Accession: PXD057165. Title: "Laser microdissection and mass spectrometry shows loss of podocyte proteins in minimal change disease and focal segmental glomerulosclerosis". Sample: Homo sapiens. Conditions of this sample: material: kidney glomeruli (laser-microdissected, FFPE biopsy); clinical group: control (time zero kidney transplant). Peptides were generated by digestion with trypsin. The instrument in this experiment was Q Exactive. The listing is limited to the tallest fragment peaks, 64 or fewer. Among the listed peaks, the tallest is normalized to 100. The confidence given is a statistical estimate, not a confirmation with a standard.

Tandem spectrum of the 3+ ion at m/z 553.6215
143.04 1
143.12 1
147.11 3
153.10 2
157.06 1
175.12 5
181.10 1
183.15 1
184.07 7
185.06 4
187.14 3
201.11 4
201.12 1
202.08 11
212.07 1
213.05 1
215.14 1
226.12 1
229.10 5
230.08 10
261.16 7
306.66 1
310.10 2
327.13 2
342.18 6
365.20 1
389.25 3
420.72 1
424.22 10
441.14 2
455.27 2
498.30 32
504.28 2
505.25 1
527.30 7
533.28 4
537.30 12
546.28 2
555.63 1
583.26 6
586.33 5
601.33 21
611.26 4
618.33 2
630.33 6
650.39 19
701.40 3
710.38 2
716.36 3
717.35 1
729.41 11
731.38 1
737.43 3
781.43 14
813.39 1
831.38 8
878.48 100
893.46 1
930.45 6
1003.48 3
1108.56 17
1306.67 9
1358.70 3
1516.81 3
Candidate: GR[Methyl]GFTPVVDDPVTER
Match confidence: fairly high
Close rivals: none found
Modified residues: methylation on R2
Calculated mass: 1657.8424 Da
Protein: Nebulette (NEBL, O76041)
Protein positions: 794-808
Observed mass: 1657.843 Da
Fragment assignments:
m/z 175.12: y1
m/z 504.28: y4
m/z 601.33: y5
m/z 716.36: y6
m/z 831.38: y7
m/z 930.45: y8
m/z 533.28: b5
m/z 630.33: b6
m/z 729.41: b7
m/z 365.20: b7++
m/z 1108.56: y10-H2O
m/z 306.66: b6-H2O++
m/z 701.40: a7